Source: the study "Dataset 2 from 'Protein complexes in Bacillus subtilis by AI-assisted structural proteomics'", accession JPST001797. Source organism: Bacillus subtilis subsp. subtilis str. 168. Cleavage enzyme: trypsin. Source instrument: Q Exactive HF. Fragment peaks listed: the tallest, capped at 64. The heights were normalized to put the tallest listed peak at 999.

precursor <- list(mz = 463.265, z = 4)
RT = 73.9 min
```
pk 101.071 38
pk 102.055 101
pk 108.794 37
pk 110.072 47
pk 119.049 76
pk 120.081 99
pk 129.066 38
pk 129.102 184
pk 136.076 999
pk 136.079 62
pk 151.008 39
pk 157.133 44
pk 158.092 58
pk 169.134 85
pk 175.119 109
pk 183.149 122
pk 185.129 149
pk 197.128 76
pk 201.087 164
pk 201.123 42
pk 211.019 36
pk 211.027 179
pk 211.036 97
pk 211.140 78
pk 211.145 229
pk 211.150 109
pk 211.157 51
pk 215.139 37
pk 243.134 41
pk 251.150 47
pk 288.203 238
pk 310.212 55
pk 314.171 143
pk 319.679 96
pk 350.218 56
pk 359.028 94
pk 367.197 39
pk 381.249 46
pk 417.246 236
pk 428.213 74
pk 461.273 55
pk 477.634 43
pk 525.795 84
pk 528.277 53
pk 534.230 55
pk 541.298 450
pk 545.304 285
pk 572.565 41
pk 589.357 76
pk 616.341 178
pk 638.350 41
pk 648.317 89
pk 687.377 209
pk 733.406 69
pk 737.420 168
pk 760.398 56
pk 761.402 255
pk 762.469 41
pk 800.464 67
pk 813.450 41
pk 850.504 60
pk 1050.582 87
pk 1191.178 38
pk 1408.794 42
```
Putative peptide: KPDSLPVLAELAAQEIR
Confidence: very strong
Molecular formula: C82H140N22O26
Calculated mass: 1849.0309 Da
Intensity explained: 41%
Backbone bonds with an ion: 13 of 16
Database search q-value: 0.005
Organism: Bacillus subtilis
Peak assignments: 175.119 (y1 +R) | 288.203 (y2 +I) | 417.246 (y3 +E) | 545.304 (y4 +Q) | 616.341 (y5 +A) | 687.377 (y6 +A) | 800.464 (y7 +L) | 428.213 (b4) | 541.298 (b5 +L) | 638.350 (b6 +P) | 319.679 (b6²⁺) | 737.420 (b7 +V) | 850.504 (b8 +L) | 461.273 (b9²⁺ +A) | 1050.582 (b10 +E) | 525.795 (b10²⁺) | 158.092 (y1-NH3) | 528.277 (y4-NH3) | 310.212 (LPV internal) | 314.171 (LAE internal) | 381.249 (PVLA internal) | 101.071 (immonium Q) | 102.055 (immonium E)